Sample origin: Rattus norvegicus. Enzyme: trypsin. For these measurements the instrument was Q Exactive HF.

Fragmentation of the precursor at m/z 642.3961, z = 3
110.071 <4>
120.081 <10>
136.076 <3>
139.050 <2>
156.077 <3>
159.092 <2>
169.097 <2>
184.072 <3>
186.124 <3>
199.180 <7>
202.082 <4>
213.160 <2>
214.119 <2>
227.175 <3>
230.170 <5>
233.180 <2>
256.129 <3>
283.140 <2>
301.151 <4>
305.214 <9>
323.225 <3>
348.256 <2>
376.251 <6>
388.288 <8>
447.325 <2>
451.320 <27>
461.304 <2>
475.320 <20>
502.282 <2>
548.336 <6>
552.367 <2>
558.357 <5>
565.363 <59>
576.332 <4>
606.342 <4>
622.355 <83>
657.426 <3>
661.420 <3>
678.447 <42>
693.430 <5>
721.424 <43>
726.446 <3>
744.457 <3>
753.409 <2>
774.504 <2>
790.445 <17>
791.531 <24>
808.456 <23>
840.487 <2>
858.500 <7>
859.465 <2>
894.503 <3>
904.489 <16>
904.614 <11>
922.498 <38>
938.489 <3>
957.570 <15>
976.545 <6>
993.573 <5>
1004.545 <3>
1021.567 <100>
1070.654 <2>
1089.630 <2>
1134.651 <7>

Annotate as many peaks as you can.
b7 at 1021.567; b3 at 622.355; y2 at 565.363; b4 at 721.424; y3 at 678.447; b6 at 922.498; y1 at 451.320; y4 at 791.531; b5 at 808.456; b2 at 475.320; b5-H2O at 790.445; b6-H2O at 904.489; b7-CH4SO at 957.570; y5 at 904.614; intact tag at 305.214; b6-CH4SO at 858.500; int(LL-CO) at 199.180; b8 at 1134.651; b1 at 376.251; y2-NH3 at 548.336; a7 at 993.573; b3-CH4SO at 558.357; a4 at 693.430; int(VSN) at 301.151; int(SN) at 202.082; int(NV-CO) at 186.124; int(LL) at 227.175; b7-NH3 at 1004.545; y3-NH3 at 661.420; b4-CH4SO at 657.426; b5-CH4SO at 744.457; a6 at 894.503; int(SN-H2O) at 184.072; a1 at 348.256; int(VSN-H2O) at 283.140; y4-NH3 at 774.504; int(NV) at 214.119; a2 at 447.325; b8-CH4SO at 1070.654; int(VL) at 213.160

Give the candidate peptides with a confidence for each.
1) [TMTpro]-AVM[Oxidation]VSNVLLINK[TMTpro] [almost certain, 99%]

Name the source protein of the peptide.
Guanine deaminase (Gda, Q9WTT6), residues 346 to 357.

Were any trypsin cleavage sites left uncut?
No site was missed.

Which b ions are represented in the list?
b1, b2, b3, b4, b5, b6, b7 and b8.